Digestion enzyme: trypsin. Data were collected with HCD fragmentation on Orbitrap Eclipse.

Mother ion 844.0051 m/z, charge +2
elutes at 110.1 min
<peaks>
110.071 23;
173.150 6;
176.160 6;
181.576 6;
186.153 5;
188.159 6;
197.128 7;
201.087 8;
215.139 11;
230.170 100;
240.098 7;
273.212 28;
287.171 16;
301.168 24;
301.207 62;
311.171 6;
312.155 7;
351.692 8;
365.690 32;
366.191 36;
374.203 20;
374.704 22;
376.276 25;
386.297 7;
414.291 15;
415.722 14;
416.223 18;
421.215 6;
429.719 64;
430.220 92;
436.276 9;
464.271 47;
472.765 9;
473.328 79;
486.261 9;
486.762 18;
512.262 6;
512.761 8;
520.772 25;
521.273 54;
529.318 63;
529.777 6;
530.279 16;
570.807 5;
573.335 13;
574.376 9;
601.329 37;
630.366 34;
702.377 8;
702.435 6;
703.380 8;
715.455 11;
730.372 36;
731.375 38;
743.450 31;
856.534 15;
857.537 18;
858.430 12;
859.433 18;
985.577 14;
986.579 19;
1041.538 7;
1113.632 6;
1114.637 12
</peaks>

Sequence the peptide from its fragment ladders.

Precursor m/z 844.0051, charge 2+, neutral mass 1685.996 Da.

y series from the C-terminal end, starting value H2O + H+ (19.018):
y1 376.276: +357.258 = K(+229.16)
y2 473.328: +97.052 = P
y3 574.376: +101.048 = T
y4 702.435: +128.059 = Q
End of the y ladder to MH+: 984.57 = an unread stretch

Reading the b ions from the N-terminus, with a proton (1.007) as the start:
b1 301.207: +300.200 = A with the terminal +229.16
b2 414.291: +113.084 = L/I
b3 529.318: +115.027 = D
b4 630.366: +101.048 = T
b5 743.450: +113.084 = L/I
b6 856.534: +113.084 = L/I
b7 985.577: +129.043 = E
b8 1113.632: +128.055 = Q
From the final b ion to the full peptide (MH+, water subtracted): 555.36 = an unread stretch

matched_peptide = (tmt)-ALDTLLEQTPK(tmt); calculated_mass = 1685.997 Da. Caveat: nothing in these steps tells L from I.

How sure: 99%
Identified fragments: 230.170 is intact tag, 473.328 is y2, 529.318 is b3, 301.207 is b1, 464.271 is y6-NH3++, 630.366 is b4, 743.450 is b5, 273.212 is a1, 376.276 is y1, 414.291 is b2, 856.534 is b6, 985.577 is b7, 715.455 is a5, 574.376 is y3, 386.297 is a2, 702.435 is y4, 1113.632 is b8